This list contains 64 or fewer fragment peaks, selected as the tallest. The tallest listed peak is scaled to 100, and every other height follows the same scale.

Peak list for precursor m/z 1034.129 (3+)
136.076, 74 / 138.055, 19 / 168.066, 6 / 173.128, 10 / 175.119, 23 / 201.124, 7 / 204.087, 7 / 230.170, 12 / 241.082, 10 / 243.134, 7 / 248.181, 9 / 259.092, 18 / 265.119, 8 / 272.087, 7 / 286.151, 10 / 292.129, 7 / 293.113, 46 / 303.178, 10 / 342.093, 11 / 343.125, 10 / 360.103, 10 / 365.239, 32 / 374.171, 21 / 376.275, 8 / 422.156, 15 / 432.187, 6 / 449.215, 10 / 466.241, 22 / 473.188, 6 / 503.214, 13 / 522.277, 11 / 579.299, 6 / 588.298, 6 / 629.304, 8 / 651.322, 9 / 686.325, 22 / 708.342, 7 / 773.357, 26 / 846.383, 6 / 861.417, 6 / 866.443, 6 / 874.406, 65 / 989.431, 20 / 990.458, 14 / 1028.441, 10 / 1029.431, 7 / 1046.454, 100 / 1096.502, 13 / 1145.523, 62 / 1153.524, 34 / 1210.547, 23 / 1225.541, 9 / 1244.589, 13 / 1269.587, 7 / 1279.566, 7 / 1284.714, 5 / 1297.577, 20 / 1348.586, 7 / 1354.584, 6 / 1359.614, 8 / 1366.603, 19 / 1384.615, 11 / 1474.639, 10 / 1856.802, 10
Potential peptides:
1. (+229.16)-Q(-17.03)VYEEEYGSSLEDDVVGDTSGYYQR | 70%
Annotation:
136.076 Y immonium
173.128 internal-SL-CO
175.119 y1
201.124 internal-SL
230.170 tag ion
241.082 internal-EE-H2O
243.134 internal-LE
259.092 internal-EE
265.119 internal-YE-CO
286.151 y2-NH3
292.129 internal-YQ
293.113 internal-YE
303.178 y2
342.093 internal-EDD-H2O
360.103 internal-EDD
422.156 internal-YEE
449.215 y3-NH3
466.241 y3
473.188 internal-LEDD
629.304 y4
686.325 y5
773.357 y6
861.417 b5
874.406 y7
989.431 y8
990.458 b6
1029.431 y9-NH3
1046.454 y9
1145.523 y10
1153.524 b7
1210.547 b8
1244.589 y11
1269.587 a9
1279.566 b9-H2O
1297.577 b9
1359.614 y12
1366.603 b10-H2O
1384.615 b10
1474.639 y13
1856.802 b14

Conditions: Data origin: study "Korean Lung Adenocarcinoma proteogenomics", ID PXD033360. Species: Homo sapiens. Conditions of this sample: material: lung tissue; clinical group: never-smoker lung adenocarcinoma without EGFR or ALK alteration; extract: tryptic peptides, high-pH reversed-phase fraction, global proteome; fraction: 1. Proteolysis was carried out with trypsin. Note that the data were acquired on Q Exactive with HCD fragmentation.